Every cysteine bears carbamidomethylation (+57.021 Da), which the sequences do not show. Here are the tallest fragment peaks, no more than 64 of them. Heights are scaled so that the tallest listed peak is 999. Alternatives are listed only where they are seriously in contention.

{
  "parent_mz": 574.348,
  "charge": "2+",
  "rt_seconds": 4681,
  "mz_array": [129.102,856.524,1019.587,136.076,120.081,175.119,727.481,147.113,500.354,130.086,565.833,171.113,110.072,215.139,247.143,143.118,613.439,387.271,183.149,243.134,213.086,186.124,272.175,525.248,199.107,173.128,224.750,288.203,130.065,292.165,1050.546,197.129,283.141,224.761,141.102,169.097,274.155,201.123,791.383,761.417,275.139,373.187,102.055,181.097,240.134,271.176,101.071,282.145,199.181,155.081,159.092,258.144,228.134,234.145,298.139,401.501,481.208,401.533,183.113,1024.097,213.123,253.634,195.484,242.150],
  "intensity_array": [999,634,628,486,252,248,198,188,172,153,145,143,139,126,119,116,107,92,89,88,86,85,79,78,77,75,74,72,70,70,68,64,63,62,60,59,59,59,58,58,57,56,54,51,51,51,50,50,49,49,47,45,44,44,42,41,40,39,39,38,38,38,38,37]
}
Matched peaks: 102.055 = E immonium; 136.076 = Y immonium; 175.119 = y1; 228.134 = int(NL); 271.176 = y2-NH3; 274.155 = b2-H2O; 275.139 = b2-NH3; 288.203 = y2; 292.165 = b2; 387.271 = y3; 500.354 = y4; 565.833 = p-NH3²⁺; 613.439 = y5; 727.481 = y6; 761.417 = b6; 856.524 = y7; 1019.587 = y8
Best hit: KYENLIVLR 0.99
Modifications: none
Theoretical neutral mass: 1146.6761 Da
Cleavages seen: 8 of 8
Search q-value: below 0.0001
Precursor neutral mass: 1146.681 Da
Stretches of unproven order: none

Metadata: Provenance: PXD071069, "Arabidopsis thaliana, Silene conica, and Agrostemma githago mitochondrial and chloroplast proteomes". Percoll-gradient chloroplasts from rosette leaves; lysis with PreOmics iST buffer, S-trap trypsin digestion; nanoLC (EASY-nLC 1200, Aurora 25 cm C18, 160 min gradient) on Q Exactive HF, positive ESI, data-dependent top-12 MS/MS; label-free quantification. The sample: organism: Arabidopsis thaliana; strain: Col-0; material: purified chloroplasts from rosette leaves; time: about 9 weeks after sowing; medium: potting mix, short day (10 h light); extract: PreOmics iST lysis, S-trap tryptic digest. Cleavage enzyme: trypsin. The instrument was Q Exactive HF, and the fragmentation method was HCD.